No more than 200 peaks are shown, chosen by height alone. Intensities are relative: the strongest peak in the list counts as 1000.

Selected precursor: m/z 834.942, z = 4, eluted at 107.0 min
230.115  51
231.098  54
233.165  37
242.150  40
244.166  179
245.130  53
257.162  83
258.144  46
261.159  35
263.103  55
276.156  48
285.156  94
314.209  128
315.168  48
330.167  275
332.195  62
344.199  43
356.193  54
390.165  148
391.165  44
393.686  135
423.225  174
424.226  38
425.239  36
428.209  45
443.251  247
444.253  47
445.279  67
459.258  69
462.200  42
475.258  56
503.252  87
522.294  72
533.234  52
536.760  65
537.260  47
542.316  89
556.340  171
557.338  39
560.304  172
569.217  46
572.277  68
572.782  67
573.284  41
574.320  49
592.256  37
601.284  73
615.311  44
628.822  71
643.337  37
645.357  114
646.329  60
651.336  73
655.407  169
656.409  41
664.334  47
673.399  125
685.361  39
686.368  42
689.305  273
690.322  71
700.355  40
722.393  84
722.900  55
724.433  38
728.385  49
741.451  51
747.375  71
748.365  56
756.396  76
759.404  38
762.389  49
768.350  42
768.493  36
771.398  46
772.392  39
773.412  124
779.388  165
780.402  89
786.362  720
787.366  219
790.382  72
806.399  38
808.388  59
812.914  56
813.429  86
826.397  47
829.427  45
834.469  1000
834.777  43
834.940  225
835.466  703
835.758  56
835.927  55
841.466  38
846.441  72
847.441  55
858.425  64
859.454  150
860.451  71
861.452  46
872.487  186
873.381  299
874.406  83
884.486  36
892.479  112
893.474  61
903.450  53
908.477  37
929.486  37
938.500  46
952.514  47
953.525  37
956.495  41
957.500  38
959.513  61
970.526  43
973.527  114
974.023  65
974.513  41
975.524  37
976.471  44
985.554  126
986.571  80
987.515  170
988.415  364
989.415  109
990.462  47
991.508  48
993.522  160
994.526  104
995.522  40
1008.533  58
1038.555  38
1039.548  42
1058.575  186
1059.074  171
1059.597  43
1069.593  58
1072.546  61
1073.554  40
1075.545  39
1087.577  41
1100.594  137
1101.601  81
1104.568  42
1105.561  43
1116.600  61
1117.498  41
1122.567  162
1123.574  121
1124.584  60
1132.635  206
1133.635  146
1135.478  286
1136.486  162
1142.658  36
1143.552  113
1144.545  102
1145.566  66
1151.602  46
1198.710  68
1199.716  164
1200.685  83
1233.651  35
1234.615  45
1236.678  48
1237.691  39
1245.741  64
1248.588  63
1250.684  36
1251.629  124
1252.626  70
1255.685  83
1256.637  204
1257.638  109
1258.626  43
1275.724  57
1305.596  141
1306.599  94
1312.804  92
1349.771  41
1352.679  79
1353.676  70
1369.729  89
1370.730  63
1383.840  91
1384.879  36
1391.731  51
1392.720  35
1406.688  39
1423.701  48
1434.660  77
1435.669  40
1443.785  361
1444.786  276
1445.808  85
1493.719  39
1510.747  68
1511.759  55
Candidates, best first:
1) SAASYALGSISVGNLPEYLPFVLQE[Carbamidomethyl]ITSQPK, 0.40
Neutral mass: 3335.739 Da
Labelled peaks:
244.166	y2
459.258	y4
560.304	y5
673.399	y6
859.454	y7
987.515	y8
1100.594	y9
1443.785	y12
722.393	y12²⁺
973.527	y16²⁺
230.115	b3
664.334	b7
808.388	b9
1391.731	b15
462.200	b5-H2O
533.234	b6-H2O
646.329	b7-H2O
790.382	b9-H2O
903.450	b10-H2O
834.940	p⁴⁺
722.900	y12²⁺ M+1
860.451	y7 M+1
861.452	y7 M+2
974.023	y16²⁺ M+1
1101.601	y9 M+1
1444.786	y12 M+1

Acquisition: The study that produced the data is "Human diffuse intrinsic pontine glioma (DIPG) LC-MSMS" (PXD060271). The sample comes from Homo sapiens. Proteins were digested with trypsin. Fragmentation by HCD; spectra measured on Q Exactive HF.